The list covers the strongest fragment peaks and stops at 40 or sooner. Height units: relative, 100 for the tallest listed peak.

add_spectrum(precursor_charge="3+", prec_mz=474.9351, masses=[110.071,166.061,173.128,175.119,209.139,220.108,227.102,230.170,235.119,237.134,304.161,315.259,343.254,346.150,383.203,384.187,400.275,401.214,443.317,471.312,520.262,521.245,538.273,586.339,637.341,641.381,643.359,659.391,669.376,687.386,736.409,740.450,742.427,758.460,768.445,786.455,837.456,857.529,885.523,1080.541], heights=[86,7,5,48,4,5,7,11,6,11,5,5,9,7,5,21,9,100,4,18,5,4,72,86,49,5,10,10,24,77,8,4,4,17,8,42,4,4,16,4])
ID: [+229.1629]-IGADTVVHPER (prob. 0.99)
Mods: a TMT 6/10/11-plex tag on the N-terminus
Chemical formula: C59[13C]4H104N17[15N]O19
Theoretical neutral mass: 1421.7830 Da
Mass error: +0.4 ppm
Explained intensity: 94%
Bond coverage: 10 of 10
Observed mass: 1421.783 Da
Fragment matches: 175.119 [y1], 304.161 [y2], 401.214 [y3], 538.273 [y4], 637.341 [y5], 736.409 [y6], 837.456 [y7], 1080.541 [y10], 343.254 [b1], 400.275 [b2], 471.312 [b3], 586.339 [b4], 687.386 [b5], 786.455 [b6], 885.523 [b7], 383.203 [y3-18], 384.187 [y3-17], 520.262 [y4-18], 521.245 [y4-17], 669.376 [b5-18], 768.445 [b6-18], 315.259 [a1], 443.317 [a3], 659.391 [a5], 758.460 [a6], 857.529 [a7], 209.139 [internal VH-28], 227.102 [internal PE], 235.119 [internal HP], 237.134 [internal VH], 110.071 [imm H], 230.170 [whole tag]

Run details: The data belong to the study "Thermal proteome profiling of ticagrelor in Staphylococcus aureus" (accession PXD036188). The sample is from Staphylococcus aureus. Recorded for this sample: tmt mix: ticagrelor doses and temperatures (2D thermal proteome profiling). Protease used: trypsin. Acquired on Q Exactive.